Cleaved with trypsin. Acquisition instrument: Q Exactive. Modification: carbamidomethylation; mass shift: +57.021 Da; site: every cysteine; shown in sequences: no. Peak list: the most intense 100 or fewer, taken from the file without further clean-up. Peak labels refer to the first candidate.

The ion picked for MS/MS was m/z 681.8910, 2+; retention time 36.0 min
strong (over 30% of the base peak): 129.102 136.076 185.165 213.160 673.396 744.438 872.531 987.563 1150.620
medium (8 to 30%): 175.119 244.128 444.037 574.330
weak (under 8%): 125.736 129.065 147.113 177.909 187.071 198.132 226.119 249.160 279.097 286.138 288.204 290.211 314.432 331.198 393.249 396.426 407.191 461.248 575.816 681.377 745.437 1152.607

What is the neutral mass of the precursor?
Using (m/z − 1.00728) × 2, the mass is 1361.767 Da.

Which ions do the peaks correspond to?
136.076 = immonium Y, 175.119 = y1, 185.165 = a2, 213.160 = b2, 244.128 = internal-DK, 279.097 = internal-YD, 407.191 = internal-YDK, 461.248 = y4, 574.330 = y5, 575.816 = y10²⁺, 673.396 = y6, 744.438 = y7, 745.437 = y7+i, 872.531 = y8, 987.563 = y9, 1150.620 = y10

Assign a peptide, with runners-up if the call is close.
* VIYDKAVLNTAR	almost certain, 99%

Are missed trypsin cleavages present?
Yes: after K5 (1 in all).

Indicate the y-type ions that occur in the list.
y1, y4, y5, y6, y7, y8, y9 and y10.

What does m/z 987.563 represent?
It is y9 at m/z 987.563: the last 9 residues (DKAVLNTAR), charge 1+.

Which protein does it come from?
Flagellar filament outer layer protein (flaA, A0A0B7GZY3, Treponema phagedenis), residues 281 to 292.